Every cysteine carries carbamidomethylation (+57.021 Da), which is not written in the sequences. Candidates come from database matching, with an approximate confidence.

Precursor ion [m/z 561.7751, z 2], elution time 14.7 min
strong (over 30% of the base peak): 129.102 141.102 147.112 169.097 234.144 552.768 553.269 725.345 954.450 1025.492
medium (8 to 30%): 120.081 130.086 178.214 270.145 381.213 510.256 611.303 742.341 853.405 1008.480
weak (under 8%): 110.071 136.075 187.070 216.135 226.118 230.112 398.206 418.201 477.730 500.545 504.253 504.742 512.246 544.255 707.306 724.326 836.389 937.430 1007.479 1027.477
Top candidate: PATQNTEFSK 0.99
Mods: none | Elemental formula: C48H75N13O18 | Theoretical neutral mass: 1121.5353 Da | Precursor error: +0.3 ppm | Matched intensity: 91% | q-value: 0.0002 | Measured neutral mass: 1121.536 Da | Order not fixed by the main ion series: none
What each peak is: 553.27 (precursor-H2O²⁺+i), 954.45 (y8), 169.10 (b2), 141.10 (a2), 552.77 (precursor-H2O²⁺), 1025.49 (y9), 234.14 (y2), 725.35 (y6), 129.10 (y1-H2O), 147.11 (y1), 853.41 (y7), 270.15 (b3), 381.21 (y3), 611.30 (y5), 510.26 (y4), 130.09 (y1-NH3), 742.34 (b7), 120.08 (Imm-F), 216.14 (y2-H2O), 724.33 (b7-H2O), 937.43 (y8-NH3), 230.11 (int(TQ)), 512.25 (b5), 477.73 (y8²⁺), 398.21 (b4), 418.20 (y7-H2O²⁺), 1007.48 (y9-H2O)

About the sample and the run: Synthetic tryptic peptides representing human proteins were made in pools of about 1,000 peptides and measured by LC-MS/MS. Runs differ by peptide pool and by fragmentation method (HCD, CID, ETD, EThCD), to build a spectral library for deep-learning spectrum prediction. Conditions of this sample: run type: standard; material: synthetic tryptic peptide pool. Run on Orbitrap Fusion ETD, fragmented with HCD. The sample consists of synthetic peptides.